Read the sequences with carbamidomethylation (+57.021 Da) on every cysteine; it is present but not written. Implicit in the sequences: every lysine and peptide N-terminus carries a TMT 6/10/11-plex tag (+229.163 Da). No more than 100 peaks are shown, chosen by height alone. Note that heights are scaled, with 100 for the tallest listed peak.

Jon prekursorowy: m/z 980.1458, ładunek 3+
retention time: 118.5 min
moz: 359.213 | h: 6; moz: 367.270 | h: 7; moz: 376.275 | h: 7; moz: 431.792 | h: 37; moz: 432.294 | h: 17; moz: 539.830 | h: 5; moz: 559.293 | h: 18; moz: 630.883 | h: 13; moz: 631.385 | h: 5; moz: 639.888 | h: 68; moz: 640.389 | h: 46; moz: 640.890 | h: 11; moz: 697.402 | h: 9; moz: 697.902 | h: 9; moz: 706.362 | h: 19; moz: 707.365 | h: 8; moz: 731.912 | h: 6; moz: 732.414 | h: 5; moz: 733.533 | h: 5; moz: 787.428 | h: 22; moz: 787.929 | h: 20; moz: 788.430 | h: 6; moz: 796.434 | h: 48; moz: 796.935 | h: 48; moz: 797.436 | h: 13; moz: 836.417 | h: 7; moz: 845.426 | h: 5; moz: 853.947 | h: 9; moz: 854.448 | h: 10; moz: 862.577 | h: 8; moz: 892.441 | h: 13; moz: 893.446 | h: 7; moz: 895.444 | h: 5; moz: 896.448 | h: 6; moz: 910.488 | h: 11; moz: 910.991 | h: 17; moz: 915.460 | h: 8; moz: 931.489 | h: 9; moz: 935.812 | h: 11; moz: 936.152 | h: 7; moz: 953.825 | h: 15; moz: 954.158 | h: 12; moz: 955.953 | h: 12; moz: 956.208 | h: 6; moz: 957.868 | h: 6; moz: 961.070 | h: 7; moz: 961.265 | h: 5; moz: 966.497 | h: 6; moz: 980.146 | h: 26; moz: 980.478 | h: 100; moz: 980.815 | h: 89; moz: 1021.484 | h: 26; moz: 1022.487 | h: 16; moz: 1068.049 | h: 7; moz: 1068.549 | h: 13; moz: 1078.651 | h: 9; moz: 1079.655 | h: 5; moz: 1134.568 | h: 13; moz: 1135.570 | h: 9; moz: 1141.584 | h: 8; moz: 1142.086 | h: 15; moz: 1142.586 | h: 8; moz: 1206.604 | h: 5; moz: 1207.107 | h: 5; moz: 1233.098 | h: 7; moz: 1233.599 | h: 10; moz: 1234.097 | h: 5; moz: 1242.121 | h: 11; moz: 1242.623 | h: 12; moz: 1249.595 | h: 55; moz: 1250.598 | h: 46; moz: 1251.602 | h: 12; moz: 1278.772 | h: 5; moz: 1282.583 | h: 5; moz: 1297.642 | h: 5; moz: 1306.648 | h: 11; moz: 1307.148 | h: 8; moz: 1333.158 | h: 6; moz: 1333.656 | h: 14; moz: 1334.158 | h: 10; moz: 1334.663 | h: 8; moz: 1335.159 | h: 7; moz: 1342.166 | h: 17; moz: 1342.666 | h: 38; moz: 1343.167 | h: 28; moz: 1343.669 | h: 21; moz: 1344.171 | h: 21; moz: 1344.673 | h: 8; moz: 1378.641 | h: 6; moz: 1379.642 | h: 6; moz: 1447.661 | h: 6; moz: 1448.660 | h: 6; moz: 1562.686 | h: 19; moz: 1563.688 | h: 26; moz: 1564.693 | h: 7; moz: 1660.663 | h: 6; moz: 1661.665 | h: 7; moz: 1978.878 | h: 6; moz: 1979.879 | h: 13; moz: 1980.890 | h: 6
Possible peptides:
* EAEFWELDES(+79.97)DSLTDEKK: very strong, 98%
Chemical formula: C118[13C]12H200N24[15N]3O47P
Mass error: +0.5 ppm
Explained intensity: 61%
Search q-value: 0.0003
From protein: Uncharacterized protein PFD1115c (PFD1115c, Q8IFN0)
Protein positions: 1424-1441
Species: Plasmodium falciparum
Precursor neutral mass: 2937.416 Da
Residues whose order the peaks leave open: A2-E3, S12-L13, T14-D15
Matched peaks: y1 +K 376.275; y2 +K 733.533; y2 2+ 367.270; y3 +E 862.577; y3 2+ 431.792; y5 +TD 1078.651; y5 2+ 539.830; y7 +SL 1278.772; y7 2+ 639.888; y8 2+ +D 697.402; y10 2+ +ES(+79.97) 845.426; b1 +E 359.213; b3 +AE 559.293; b4 +F 706.362; b5 +W 892.441; b6 +E 1021.484; b7 +L 1134.568; b8 +D 1249.595; b9 +E 1378.641; b11 +S(+79.97)D 1660.663; y7-H2O 2+ 630.883; y9-H3PO4 2+ 731.912; y10-H3PO4 2+ 796.434; y10-H2O 2+ 836.417; y11-H3PO4 2+ 853.947; y12-H3PO4 2+ 910.488; y14-H3PO4 2+ 1068.049; y15-H3PO4 2+ 1141.584; b10-H3PO4 1447.661; b11-H3PO4 1562.686; b15-H3PO4 1978.878; b17-H3PO4 2+ 1233.098; p 3+ 980.146; y3 2+ M+1 432.294; y7-H2O 2+ M+1 631.385; y7 2+ M+1 640.389; y7 2+ M+2 640.890; y8 2+ M+1 697.902; b4 M+1 707.365; y9-H3PO4 2+ M+1 732.414; y10-H3PO4 2+ M+1 796.935; y10-H3PO4 2+ M+2 797.436; y11-H3PO4 2+ M+1 854.448; b5 M+1 893.446; y12-H3PO4 2+ M+1 910.991; b6 M+1 1022.487; y14-H3PO4 2+ M+1 1068.549; y5 M+1 1079.655; b7 M+1 1135.570; y15-H3PO4 2+ M+1 1142.086; y15-H3PO4 2+ M+2 1142.586; b17-H3PO4 2+ M+1 1233.599; b17-H3PO4 2+ M+2 1234.097; b8 M+1 1250.598; b8 M+2 1251.602; b9 M+1 1379.642; b10-H3PO4 M+1 1448.660; b11-H3PO4 M+1 1563.688; b11-H3PO4 M+2 1564.693; b11 M+1 1661.665; b15-H3PO4 M+1 1979.879; b15-H3PO4 M+2 1980.890

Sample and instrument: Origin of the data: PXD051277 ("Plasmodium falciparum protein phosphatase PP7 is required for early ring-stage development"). The sample derives from Plasmodium falciparum 3D7. Digestion of the proteins employed trypsin. The peptide ions were fragmented by CID; the mass spectrometer was Orbitrap Eclipse.